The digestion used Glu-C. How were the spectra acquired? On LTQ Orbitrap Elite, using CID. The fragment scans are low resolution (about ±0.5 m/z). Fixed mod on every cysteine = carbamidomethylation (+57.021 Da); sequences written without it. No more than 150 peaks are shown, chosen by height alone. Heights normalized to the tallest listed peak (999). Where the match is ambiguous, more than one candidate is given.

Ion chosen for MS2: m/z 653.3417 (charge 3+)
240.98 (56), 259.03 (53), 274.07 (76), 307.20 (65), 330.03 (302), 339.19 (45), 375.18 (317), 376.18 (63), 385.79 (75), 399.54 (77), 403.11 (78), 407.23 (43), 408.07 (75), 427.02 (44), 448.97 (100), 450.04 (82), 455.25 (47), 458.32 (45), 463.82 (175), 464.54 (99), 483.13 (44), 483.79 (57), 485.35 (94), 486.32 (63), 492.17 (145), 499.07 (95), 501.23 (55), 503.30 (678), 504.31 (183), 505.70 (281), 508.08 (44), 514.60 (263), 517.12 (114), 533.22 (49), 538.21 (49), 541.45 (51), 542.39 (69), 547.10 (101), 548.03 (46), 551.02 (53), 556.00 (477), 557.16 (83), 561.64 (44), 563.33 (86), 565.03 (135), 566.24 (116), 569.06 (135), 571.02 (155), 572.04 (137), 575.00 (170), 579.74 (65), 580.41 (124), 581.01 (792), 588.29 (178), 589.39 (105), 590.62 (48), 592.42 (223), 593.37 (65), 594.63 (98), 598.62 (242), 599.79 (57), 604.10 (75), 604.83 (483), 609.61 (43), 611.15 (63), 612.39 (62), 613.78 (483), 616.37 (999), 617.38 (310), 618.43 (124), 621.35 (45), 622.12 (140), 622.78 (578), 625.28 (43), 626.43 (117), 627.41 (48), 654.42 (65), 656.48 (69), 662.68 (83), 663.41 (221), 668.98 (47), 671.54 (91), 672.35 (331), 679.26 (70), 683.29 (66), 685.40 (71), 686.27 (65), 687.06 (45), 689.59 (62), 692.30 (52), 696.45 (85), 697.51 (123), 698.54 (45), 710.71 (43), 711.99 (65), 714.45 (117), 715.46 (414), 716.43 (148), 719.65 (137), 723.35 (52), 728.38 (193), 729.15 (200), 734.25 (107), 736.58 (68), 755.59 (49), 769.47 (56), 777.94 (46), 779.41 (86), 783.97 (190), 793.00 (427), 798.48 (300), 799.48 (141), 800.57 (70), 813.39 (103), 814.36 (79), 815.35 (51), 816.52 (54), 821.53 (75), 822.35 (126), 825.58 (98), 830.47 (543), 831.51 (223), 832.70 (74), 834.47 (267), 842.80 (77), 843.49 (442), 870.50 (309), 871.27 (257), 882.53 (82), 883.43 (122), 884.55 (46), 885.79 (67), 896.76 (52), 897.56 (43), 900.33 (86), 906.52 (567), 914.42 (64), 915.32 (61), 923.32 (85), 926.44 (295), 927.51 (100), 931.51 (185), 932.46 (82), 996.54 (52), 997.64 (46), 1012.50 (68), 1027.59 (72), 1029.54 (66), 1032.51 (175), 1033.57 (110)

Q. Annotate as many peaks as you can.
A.
375.18,y3 +RAE
503.30,y4 +Q
616.37,y5 +L
715.46,y6 +V
830.47,y7 +D
931.51,y8 +T
1032.51,y9 +T
581.01,y10++ +Q
274.07,b2 +LC
588.29,b5 +SRA
685.40,b6 +P
798.48,b7 +L
926.44,b8 +Q
463.82,b8++
1027.59,b9 +T
514.60,b9++
565.03,b10++ +T
622.78,b11++ +D
728.38,b13++ +VL
870.50,b15++ +QR
556.00,b10-H2O++
376.18,y3 13C
504.31,y4 13C
617.38,y5 13C
716.43,y6 13C
831.51,y7 13C
927.51,b8 13C
932.46,y8 13C
1033.57,y9 13C

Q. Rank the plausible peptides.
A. LCSRAPLQTTDVLQRAE (confidence 99%)

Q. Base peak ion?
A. The peak at m/z 616.37 is y5: the last 5 residues (LQRAE), charge 1+.

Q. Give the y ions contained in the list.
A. y3, y4, y5, y6, y7, y8, y9 and y10.

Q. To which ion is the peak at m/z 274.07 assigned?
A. That peak, m/z 274.07, is b2: the first 2 residues (LC), charge 1+.